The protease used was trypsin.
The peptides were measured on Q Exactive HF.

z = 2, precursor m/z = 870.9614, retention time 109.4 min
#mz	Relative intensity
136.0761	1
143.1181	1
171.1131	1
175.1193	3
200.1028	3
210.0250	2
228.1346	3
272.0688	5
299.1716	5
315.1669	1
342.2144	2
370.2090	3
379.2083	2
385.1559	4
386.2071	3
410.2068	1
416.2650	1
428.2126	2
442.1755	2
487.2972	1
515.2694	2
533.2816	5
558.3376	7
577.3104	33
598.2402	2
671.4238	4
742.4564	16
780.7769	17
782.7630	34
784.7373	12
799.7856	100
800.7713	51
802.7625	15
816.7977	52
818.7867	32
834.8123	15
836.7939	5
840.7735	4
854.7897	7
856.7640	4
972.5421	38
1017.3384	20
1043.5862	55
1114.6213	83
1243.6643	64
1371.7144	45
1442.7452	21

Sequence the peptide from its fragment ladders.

For the precursor at m/z 870.9614 in charge state 2+, the neutral mass is 1739.908 Da.

y-ion series, C-terminus onward, starting at 19.018 (water plus a proton):
y1 175.1193: +156.1015 = R
y 416.2650: +241.1457 = a mass that would fit L/I + Q
y 487.2972: +71.0322 = A
y 558.3376: +71.0404 = A
y 671.4238: +113.0862 = L/I
y 742.4564: +71.0326 = A
y 972.5421: +230.0857 = a mass that would fit E + T
y 1043.5862: +71.0441 = A
y 1114.6213: +71.0351 = A
y 1243.6643: +129.0430 = E
y 1371.7144: +128.0501 = Q
Subtracting the last y ion from MH+: 369.20 = residues left unassigned

b series (read from the N-terminus; start 1.007, a proton):
b2 171.1131: +170.1058 = a mass that would fit A + V, or G + L/I
b3 228.1346: +57.0215 = G
b4 299.1716: +71.0370 = A
b5 370.2090: +71.0374 = A

The steps fix [170.1058 Da]GAAQEAA[230.0857 Da]ALAA[241.1457 Da]R, where a mass stands for residues that they leave open. L is written for L/I.

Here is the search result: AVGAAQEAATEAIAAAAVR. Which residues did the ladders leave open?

The gap of 170.1058 is AV, calculated 170.106.
The gap of 230.0857 is TE, calculated 230.090.
The gap of 241.1457 is AAV, calculated 241.143.
Calculated mass 1739.917 Da; observed 1739.908 Da.

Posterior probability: 99%
Peak labels:
a(2): 143.1181
b(2): 171.1131
y(1): 175.1193
int(AQ): 200.1028
b(3): 228.1346
b(4): 299.1716
a(5): 342.2144
b(5): 370.2090
y(4): 416.2650
y(5): 487.2972
y(6): 558.3376
y(7): 671.4238
y(8): 742.4564
y(10): 972.5421
y(11): 1043.5862
y(12): 1114.6213
y(13): 1243.6643
y(14): 1371.7144